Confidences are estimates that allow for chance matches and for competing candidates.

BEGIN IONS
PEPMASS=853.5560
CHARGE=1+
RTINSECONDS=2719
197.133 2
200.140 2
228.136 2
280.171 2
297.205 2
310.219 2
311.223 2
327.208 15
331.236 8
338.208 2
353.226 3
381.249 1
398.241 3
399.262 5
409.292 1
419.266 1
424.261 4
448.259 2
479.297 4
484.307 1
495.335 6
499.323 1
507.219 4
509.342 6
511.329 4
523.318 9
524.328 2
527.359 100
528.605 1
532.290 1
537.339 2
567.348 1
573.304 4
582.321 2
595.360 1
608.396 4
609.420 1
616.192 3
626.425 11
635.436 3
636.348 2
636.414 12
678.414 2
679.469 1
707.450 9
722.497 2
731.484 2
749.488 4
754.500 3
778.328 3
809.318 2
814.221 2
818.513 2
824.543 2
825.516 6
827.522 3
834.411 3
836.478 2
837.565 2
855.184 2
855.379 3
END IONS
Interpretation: NIVPVIAK
Conf.: 99%
Modifications: none
Theoretical neutral mass: 852.5433 Da
Error: +6.4 ppm
Bond coverage: 6 of 7
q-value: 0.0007
Observed mass: 852.549 Da
Fragment assignments: 197.13 (int VP) | 200.14 (a2) | 228.14 (b2) | 310.22 (int IVP) | 327.21 (b3) | 331.24 (y3) | 381.25 (int PVIA) | 424.26 (b4) | 527.36 (y5) | 626.43 (y6) | 636.41 (b6) | 707.45 (b7) | 722.50 (y7-NH3)

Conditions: Sample origin: Homo sapiens. Experimental condition: material: pancreatic islets; clinical group: non-diabetic donor; treatment: none (untreated); extract: HLA class I-bound peptides (W6/32 immunoprecipitation). Digestion enzyme: none used. Source instrument: timsTOF SCP.